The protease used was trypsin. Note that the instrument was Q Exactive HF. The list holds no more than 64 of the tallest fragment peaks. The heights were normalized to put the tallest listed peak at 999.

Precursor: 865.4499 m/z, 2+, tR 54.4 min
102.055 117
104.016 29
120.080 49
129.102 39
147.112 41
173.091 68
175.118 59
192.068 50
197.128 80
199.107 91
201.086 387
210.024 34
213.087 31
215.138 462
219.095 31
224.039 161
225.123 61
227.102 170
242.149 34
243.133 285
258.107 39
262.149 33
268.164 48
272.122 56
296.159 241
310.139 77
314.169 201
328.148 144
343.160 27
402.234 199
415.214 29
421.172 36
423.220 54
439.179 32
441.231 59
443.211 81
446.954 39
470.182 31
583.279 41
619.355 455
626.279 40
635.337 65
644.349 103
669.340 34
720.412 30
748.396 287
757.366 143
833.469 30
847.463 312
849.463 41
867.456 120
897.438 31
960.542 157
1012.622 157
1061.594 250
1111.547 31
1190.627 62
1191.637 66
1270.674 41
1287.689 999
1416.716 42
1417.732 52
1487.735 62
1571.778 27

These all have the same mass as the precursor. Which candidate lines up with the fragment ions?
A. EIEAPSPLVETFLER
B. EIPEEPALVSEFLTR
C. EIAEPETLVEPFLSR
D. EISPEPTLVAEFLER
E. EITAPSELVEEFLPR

Chosen: C (EIAEPETLVEPFLSR).

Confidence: 0.99
Peak identities: 102.055 -> a1; 120.080 -> Imm-F; 173.091 -> AE-CO internal; 175.118 -> y1; 199.107 -> EP-CO internal; 201.086 -> AE internal; 215.138 -> a2; 225.123 -> b2-H2O; 227.102 -> EP internal; 243.133 -> b2; 262.149 -> y2; 296.159 -> b3-H2O; 310.139 -> PET-H2O internal; 314.169 -> b3; 328.148 -> PET internal; 415.214 -> a4; 441.231 -> PETL internal; 443.211 -> b4; 619.355 -> y5; 635.337 -> y11-H2O 2+; 644.349 -> y11 2+; 669.340 -> PETLVE internal; 748.396 -> y6; 847.463 -> y7; 960.542 -> y8; 1061.594 -> y9; 1111.547 -> b10; 1190.627 -> y10; 1191.637 -> y10 13C; 1287.689 -> y11